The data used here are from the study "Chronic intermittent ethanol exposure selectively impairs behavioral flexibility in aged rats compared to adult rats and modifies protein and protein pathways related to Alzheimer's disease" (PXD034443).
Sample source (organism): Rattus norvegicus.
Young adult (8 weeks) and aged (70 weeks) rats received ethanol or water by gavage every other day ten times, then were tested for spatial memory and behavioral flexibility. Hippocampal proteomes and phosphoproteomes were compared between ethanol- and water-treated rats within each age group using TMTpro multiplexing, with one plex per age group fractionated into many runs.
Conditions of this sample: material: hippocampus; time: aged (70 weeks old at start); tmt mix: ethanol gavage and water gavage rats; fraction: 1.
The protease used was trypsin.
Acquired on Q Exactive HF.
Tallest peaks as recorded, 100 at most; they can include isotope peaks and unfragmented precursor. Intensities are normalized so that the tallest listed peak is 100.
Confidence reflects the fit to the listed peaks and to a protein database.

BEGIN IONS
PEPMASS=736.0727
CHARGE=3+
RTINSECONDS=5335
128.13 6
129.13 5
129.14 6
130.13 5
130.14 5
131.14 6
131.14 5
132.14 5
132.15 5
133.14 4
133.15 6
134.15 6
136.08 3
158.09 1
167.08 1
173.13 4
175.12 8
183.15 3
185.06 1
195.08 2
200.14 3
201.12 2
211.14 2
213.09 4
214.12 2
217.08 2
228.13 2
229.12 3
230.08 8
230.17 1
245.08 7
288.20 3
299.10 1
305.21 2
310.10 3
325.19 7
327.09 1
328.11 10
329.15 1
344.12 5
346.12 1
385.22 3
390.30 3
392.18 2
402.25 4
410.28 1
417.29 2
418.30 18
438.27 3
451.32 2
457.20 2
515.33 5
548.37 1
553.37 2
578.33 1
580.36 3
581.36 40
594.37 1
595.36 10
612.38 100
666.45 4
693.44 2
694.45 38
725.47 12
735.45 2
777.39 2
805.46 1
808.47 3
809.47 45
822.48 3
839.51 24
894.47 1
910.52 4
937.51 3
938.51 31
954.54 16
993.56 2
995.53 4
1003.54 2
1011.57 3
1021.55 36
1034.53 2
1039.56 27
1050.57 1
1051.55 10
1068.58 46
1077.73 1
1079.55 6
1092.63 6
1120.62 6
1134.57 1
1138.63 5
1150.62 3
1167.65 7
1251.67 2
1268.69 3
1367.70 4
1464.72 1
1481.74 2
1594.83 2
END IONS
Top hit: [+304.2071]-LYIDETVNDNIPLNLR
Confidence: very high
Formula: C92[13C]7H161N23[15N]2O31
Error: -0.1 ppm
Intensity explained: 92%
Cleavages seen: 15 of 15
Protein match: Fibrinogen beta chain (Fgb, P14480)
Protein positions: 169-184
Protein's organism: Rattus norvegicus
Neutral mass: 2205.196 Da
What each peak is:
reporter 128.13
reporter 129.13
reporter 129.14
reporter 130.13
reporter 130.14
reporter 131.14
reporter 131.14
reporter 132.14
reporter 132.15
reporter 133.14
reporter 133.15
reporter 134.15
Imm-Y 136.08
y1-NH3 158.09
int(TV-CO) 173.13
y1 175.12
int(IP-CO) 183.15
int(NI-CO) 200.14
int(TV) 201.12
int(IP) 211.14
int(VN) 214.12
int(DE-CO) 217.08
int(NI) 228.13
int(ID) 229.12
int(ND) 230.08
int(DE) 245.08
y2 288.20
intact tag 305.21
int(NIP) 325.19
int(DET-H2O) 328.11
int(VND) 329.15
int(NDN) 344.12
int(DET) 346.12
y3-NH3 385.22
a1 390.30
int(YID) 392.18
y3 402.25
b1 418.30
int(NIPL) 438.27
int(NDNI) 457.20
y4 515.33
a2 553.37
b2 581.36
y5-NH3 595.36
y5 612.38
a3 666.45
b3 694.45
y6 725.47
b4 809.47
y7-NH3 822.48
y7 839.51
a5 910.52
y8-NH3 937.51
b5 938.51
y8 954.54
a6 1011.57
b6-H2O 1021.55
b6 1039.56
y9-H2O 1050.57
y9-NH3 1051.55
y9 1068.58
b7-H2O 1120.62
b7 1138.63
y10-NH3 1150.62
y10 1167.65
y11-NH3 1251.67
y11 1268.69
b9 1367.70
b10-NH3 1464.72
b10 1481.74
b11 1594.83